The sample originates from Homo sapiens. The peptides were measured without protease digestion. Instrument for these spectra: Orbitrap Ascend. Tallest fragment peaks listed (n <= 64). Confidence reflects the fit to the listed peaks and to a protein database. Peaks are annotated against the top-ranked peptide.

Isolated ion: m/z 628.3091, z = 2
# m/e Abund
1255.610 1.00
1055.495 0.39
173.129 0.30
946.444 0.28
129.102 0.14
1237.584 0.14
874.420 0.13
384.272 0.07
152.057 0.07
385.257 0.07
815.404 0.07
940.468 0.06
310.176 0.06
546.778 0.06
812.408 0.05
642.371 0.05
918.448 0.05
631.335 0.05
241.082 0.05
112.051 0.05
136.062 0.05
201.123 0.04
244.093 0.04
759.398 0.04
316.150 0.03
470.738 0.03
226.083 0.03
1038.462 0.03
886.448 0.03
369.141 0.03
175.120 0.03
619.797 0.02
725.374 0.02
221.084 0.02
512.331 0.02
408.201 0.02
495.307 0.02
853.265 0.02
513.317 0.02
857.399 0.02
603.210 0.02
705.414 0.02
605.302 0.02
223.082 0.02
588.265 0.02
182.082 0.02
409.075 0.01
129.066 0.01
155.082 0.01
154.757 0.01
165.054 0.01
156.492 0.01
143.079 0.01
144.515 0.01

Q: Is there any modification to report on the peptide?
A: Negative.

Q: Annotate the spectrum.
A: {"y1+": 182.08, "y2+": 310.18, "y5+": 725.37, "y6+": 812.41, "y7+": 940.47, "y7++": 470.74, "y8+": 1055.50, "b2+": 201.12, "b3+": 316.15, "b7+": 815.40, "b7++": 408.20, "b8+": 946.44, "y8-NH3+": 1038.46, "a2+": 173.13, "a8+": 918.45, "p-NH3++": 619.80, "p+": 1255.61}

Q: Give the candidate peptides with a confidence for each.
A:
1) SIDQSRQMKY	99%

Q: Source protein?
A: Prostaglandin G/H synthase 2 (PTGS2, P35354), residues 437 to 446.